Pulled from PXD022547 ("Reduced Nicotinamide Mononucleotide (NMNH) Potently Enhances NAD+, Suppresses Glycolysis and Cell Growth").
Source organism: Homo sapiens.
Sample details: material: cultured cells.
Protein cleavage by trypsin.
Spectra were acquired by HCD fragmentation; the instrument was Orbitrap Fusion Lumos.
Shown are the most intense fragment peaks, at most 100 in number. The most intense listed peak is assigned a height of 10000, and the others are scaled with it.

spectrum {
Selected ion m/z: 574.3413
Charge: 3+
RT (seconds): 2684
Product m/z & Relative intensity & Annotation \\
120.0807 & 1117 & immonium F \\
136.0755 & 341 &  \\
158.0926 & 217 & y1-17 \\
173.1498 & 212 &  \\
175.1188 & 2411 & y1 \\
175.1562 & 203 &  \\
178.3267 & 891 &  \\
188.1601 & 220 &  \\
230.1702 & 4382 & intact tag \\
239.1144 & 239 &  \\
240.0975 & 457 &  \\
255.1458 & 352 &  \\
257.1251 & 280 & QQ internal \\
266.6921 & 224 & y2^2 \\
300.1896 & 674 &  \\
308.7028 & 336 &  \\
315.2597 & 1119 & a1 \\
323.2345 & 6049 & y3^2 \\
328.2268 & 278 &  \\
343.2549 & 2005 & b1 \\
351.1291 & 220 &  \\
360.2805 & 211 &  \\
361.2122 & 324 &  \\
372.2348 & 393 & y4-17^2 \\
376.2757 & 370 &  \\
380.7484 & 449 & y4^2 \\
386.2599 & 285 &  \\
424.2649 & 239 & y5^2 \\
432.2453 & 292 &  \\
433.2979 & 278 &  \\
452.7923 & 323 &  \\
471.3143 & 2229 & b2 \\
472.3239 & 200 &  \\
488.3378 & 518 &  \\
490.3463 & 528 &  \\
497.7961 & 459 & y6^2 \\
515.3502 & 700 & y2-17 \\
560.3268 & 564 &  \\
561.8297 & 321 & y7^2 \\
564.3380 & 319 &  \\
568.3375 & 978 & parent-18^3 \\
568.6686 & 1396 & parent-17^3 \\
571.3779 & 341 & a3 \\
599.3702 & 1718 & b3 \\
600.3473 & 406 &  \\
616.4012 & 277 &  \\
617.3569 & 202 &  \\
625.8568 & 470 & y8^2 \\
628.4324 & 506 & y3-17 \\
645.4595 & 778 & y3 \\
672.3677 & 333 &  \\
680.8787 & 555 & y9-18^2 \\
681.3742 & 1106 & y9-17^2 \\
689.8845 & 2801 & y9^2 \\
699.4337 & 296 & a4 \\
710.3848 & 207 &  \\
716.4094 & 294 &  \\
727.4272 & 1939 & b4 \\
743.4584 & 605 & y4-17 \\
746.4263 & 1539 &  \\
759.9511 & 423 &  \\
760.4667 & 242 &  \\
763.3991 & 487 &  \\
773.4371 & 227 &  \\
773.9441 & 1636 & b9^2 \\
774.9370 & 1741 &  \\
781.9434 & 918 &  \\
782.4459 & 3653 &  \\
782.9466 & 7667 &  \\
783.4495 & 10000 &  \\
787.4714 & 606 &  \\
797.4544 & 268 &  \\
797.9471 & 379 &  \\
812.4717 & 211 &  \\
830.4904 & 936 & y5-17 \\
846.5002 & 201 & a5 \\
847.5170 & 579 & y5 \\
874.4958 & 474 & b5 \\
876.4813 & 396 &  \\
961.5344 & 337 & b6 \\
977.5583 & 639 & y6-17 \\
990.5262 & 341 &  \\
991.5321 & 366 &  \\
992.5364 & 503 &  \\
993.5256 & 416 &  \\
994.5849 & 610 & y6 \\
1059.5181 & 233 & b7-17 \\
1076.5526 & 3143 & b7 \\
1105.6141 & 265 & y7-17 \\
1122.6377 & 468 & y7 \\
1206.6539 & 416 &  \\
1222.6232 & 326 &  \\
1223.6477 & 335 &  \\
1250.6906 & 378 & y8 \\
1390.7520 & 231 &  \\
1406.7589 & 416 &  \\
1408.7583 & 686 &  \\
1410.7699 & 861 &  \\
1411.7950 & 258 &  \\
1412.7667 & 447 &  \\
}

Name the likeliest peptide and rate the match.
(tmt)-IQQQFSDLK(tmt)R (0.99)

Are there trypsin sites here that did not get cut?
Number missed: 1, directly after K9.

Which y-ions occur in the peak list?
y1, y2, y3, y4, y5, y6, y7, y8 and y9.

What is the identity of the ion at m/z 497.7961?
The annotation at m/z 497.7961 is y6^2, which stands for the last 6 residues (FSDLKR), charge 2+.